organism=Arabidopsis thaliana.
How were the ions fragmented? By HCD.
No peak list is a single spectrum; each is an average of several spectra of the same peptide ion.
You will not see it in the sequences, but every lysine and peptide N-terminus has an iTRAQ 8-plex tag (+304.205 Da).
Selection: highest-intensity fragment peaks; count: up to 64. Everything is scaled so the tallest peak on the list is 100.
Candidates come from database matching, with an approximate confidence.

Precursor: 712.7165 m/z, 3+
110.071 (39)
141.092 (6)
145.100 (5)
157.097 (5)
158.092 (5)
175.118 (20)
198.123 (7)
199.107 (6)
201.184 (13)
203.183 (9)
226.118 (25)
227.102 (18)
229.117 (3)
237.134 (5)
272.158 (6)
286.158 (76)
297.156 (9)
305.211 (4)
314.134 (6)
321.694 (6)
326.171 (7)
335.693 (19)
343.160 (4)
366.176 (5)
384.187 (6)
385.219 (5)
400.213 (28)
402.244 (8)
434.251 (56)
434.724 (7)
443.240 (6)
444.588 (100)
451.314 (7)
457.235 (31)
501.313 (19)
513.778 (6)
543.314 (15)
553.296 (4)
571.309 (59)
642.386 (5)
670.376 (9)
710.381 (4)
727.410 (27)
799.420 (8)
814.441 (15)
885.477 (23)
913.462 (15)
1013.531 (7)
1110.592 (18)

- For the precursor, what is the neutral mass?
  A neutral mass of 2135.128 Da follows from (m/z − 1.00728) × 3.

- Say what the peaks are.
  175.118 (y1); 402.244 (y4); 501.313 (y5); 727.410 (y7); 814.441 (y8); 885.477 (y9); 443.240 (y9^2); 1013.531 (y10); 1110.592 (y11); 434.251 (b1); 571.309 (b2); 286.158 (b2^2); 670.376 (b3); 335.693 (b3^2); 799.420 (b4); 400.213 (b4^2); 913.462 (b5); 457.235 (b5^2); 513.778 (b6^2); 158.092 (y1-17); 385.219 (y4-17); 710.381 (y7-17); 434.724 (y9-17^2); 553.296 (b2-18); 543.314 (a2); 642.386 (a3); 157.097 (internal VG); 198.123 (internal PQ-28); 199.107 (internal PE-28); 226.118 (internal PQ); 227.102 (internal PE); 229.117 (internal VE); 237.134 (internal HV); 297.156 (internal PQA); 314.134 (internal SPE); 326.171 (internal PEV); 343.160 (internal VEN); 366.176 (internal HVE); 384.187 (internal PQAS); 110.071 (H immonium); 305.211 (tag ion)

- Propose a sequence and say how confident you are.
  EHVENLPQASPEVGGLR
Probability correct: 0.99
Other candidates: none

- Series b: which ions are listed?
  b1, b2, b3, b4, b5 and b6.

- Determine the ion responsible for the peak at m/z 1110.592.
  The peak at m/z 1110.592 is the ion y11, which here means the last 11 residues (PQASPEVGGLR), charge 1+.

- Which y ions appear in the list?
  y1, y4, y5, y7, y8, y9, y10 and y11.